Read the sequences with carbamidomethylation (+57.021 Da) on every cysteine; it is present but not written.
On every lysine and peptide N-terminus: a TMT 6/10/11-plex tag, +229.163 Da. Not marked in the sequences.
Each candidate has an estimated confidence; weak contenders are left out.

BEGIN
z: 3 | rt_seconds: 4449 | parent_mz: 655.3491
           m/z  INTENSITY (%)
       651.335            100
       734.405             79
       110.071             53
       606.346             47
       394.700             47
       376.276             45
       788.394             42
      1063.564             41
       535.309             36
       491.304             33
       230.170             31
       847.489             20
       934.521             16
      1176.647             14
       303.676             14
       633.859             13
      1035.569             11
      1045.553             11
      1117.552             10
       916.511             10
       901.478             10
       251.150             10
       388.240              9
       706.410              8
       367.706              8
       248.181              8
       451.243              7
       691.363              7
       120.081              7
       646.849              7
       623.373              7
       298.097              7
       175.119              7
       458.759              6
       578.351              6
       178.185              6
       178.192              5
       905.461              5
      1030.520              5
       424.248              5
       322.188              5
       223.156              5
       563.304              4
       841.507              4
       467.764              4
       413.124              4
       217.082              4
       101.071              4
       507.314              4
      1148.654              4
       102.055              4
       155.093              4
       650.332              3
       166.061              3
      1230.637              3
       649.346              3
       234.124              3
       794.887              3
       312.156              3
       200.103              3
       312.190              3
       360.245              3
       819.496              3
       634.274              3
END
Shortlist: {"GTFAQLSELHCDK": "very strong"}
PTMs: only the fixed ones
Calculated mass: 1963.0239 Da
Precursor error: +0.8 ppm
Matched intensity: 85%
Precursor neutral mass: 1963.025 Da
Residues the ladder does not order: G1-T2
Ions assigned: 101.071 (imm. Q), 102.055 (imm. E), 110.071 (imm. H), 120.081 (imm. F), 200.103 (AQ internal), 217.082 (SE internal), 223.156 (LH-CO internal), 230.170 (whole tag), 251.150 (LH internal), 298.097 (HC internal), 360.245 (a2), 376.276 (y1), 388.240 (b2), 394.700 (y4^2+), 413.124 (HCD internal), 451.243 (y5^2+), 491.304 (y2), 507.314 (a3), 535.309 (b3), 578.351 (a4), 606.346 (b4), 649.346 (precursor-H2O^3+), 651.335 (y3), 706.410 (a5), 734.405 (b5), 788.394 (y4), 794.887 (b12^2+), 819.496 (a6), 847.489 (b6), 901.478 (y5), 916.511 (b7-H2O), 934.521 (b7), 1030.520 (y6), 1035.569 (a8), 1045.553 (b8-H2O), 1063.564 (b8), 1117.552 (y7), 1148.654 (a9), 1176.647 (b9), 1230.637 (y8)

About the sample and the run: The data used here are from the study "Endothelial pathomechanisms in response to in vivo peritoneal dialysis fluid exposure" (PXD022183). The sample analysed here came from Homo sapiens. Protease for the digest: trypsin. Fragment spectra were generated by HCD and measured on Q Exactive.